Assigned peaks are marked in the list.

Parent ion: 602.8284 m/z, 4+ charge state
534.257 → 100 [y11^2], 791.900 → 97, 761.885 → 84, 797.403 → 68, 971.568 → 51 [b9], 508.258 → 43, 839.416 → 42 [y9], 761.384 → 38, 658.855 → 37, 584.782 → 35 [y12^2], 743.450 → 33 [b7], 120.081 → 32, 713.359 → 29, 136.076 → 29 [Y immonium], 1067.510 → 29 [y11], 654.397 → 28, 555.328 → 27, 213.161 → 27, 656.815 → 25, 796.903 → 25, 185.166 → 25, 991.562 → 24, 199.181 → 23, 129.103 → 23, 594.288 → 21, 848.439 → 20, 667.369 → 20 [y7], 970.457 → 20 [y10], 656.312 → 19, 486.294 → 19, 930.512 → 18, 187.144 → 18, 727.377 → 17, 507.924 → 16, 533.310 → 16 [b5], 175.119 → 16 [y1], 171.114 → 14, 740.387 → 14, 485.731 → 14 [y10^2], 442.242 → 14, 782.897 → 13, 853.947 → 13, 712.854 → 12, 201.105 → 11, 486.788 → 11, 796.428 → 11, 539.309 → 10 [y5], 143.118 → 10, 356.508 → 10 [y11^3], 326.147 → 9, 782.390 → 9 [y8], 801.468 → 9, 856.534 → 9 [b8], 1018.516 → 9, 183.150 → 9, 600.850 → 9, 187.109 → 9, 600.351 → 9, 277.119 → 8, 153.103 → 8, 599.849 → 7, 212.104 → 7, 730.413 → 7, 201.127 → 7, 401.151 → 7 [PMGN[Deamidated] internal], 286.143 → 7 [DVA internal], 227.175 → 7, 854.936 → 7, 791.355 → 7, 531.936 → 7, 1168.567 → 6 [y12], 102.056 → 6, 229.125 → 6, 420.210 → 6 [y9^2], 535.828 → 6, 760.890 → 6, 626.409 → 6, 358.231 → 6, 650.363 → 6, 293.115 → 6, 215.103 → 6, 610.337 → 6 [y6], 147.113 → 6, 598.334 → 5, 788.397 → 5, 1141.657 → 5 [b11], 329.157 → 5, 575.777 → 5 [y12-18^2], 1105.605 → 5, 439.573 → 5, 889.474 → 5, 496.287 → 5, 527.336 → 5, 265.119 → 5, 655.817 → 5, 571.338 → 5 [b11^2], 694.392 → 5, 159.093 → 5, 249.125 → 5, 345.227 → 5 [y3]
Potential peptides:
#1 AGIKYPLIDVAVTPMGN[Deamidated]GAGHAVR (99%)
Modifications: deamidation on N17 | Chemical formula: C107H174N30O31S | Theoretical neutral mass: 2407.2682 Da | Precursor error: +6.8 ppm | Explained intensity: 30% | Species: Methanococcus maripaludis

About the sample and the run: The study covers Nitratidesulfovibrio vulgaris str. Hildenborough and Methanococcus maripaludis S2. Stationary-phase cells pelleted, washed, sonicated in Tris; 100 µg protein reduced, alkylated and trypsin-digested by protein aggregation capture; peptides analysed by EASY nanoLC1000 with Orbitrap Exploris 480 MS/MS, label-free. The protease used was trypsin. Instrument: Orbitrap Exploris 480, HCD.